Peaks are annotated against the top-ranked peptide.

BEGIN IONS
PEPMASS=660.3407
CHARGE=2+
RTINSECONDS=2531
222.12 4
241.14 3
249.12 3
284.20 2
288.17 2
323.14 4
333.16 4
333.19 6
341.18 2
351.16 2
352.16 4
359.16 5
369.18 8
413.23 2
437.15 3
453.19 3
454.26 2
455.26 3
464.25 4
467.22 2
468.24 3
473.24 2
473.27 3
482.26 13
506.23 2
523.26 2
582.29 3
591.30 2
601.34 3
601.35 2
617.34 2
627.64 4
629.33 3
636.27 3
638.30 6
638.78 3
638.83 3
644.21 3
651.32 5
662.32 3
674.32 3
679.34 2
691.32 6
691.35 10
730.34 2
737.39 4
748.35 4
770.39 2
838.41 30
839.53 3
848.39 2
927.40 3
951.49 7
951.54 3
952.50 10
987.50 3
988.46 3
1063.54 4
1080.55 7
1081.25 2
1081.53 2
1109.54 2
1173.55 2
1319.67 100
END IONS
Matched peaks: y2 (333.19) | y5 (691.35) | y6 (838.41) | y7 (951.49) | y8 (1080.55) | b3 (369.18) | b4 (482.26) | b5 (629.33) | b8 (987.50) | b9 (1173.55) | y5-NH3 (674.32) | b2-H2O (222.12) | b3-H2O (351.16) | b4-H2O (464.25) | a3 (341.18) | a5 (601.34) | p-H2O 2+ (651.32) | p (1319.67)
Assignment: [Gln->pyro-Glu]-QKELFTQEWK
Confidence in the match: fairly high, 90%
Chemical formula: C62H90N14O18
Calculated mass: 1318.6558 Da
Error: +8.4 ppm
Bond coverage: 6 of 9
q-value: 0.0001
From protein: Cobalt-zinc-cadmium resistance protein CzcA (SAMN05444388_1253, A0A1M6Y2J2)
Residues: 1142-1151

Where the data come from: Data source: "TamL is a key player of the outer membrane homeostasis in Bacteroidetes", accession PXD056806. Sample source (organism): Flavobacterium johnsoniae. Conditions of this sample: medium: CYE medium. Enzyme: trypsin. Run on timsTOF Pro.